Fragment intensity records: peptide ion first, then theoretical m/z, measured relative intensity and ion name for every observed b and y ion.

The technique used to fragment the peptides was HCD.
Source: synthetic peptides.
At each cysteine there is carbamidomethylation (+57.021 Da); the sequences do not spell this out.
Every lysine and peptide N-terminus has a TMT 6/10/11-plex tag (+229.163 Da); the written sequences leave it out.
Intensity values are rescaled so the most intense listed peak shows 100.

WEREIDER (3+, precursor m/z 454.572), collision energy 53
175.1190 95 y1
304.1616 100 y2
351.2003 11 b3++
415.7216 4 b4++
416.2495 25 b1
419.1885 8 y3
532.2725 4 y4
545.2921 16 b2
661.3151 3 y5
830.4358 1 b4

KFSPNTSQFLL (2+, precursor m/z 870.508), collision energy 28
245.1860 2 y2
392.2544 1 y3
516.8157 2 b5++
520.3130 1 y4
567.3396 5 b6++
587.4281 2 b1
610.8556 8 b7++
674.8849 61 b8++
748.4191 100 b9++
804.9611 74 b10++
821.5286 4 b3
919.4883 2 y8
1032.6243 1 b5
1133.6719 1 b6
1220.7040 2 b7
1348.7626 2 b8

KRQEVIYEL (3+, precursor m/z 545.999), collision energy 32
132.1019 30 y1
261.1445 4 y2
372.2682 1 b2++
424.2078 4 y3
500.8188 16 b4++
550.3530 41 b5++
606.8951 100 b6++
688.4268 70 b7++
752.9481 74 b8++

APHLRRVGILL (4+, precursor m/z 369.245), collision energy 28
132.1019 21 y1
245.1860 2 y2
268.1631 1 b3++
301.2073 8 b1
320.8733 2 b6+++
372.9032 36 b8+++
410.5979 100 b9+++
448.2926 86 b10+++
470.3268 1 y8++
558.8512 3 b8++
615.3932 7 b9++

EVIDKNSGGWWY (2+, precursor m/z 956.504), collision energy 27
359.2128 9 b1
368.1605 3 y2
458.2812 9 b2
571.3653 7 b3
579.3502 5 b6++
622.8661 9 b7++
651.3769 10 b8++
679.8876 19 b9++
686.3922 33 b4
772.9273 85 b10++
865.9670 100 b11++
1043.6501 2 b5
1157.6930 4 b6
1226.6156 29 y8
1341.6425 9 y9
1358.7679 4 b9
1454.7266 9 y10
1544.8473 7 b10
1553.7950 9 y11

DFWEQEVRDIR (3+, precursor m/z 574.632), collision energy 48
175.1190 57 y1
288.2030 100 y2
329.7034 3 y5++
345.1971 51 b1
403.2299 5 y3
492.2656 32 b2
660.3327 1 b8++
678.3448 13 b3
807.3875 9 b4
935.4460 3 b5
1064.4886 2 b6

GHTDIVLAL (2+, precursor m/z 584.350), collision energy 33
132.1019 3 y1
203.1390 8 y2
316.2231 2 y3
320.6662 55 b4++
377.2083 100 b5++
424.2506 2 b2
426.7425 69 b6++
483.2845 12 b7++
518.8030 2 b8++
525.2983 1 b3
640.3252 14 b4
753.4092 12 b5
852.4777 15 b6
965.5618 3 b7

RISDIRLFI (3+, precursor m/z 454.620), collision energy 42
132.1019 11 y1
193.6393 17 b1++
250.1813 1 b2++
279.1703 9 y2
293.6974 4 b3++
351.2108 100 b4++
386.2713 4 b1
407.7528 13 b5++
485.8034 2 b6++
548.3555 32 y4
586.3874 2 b3
661.4396 21 y5
701.4144 9 b4
776.4665 3 y6
814.4984 6 b5
863.4985 6 y7
976.5826 2 y8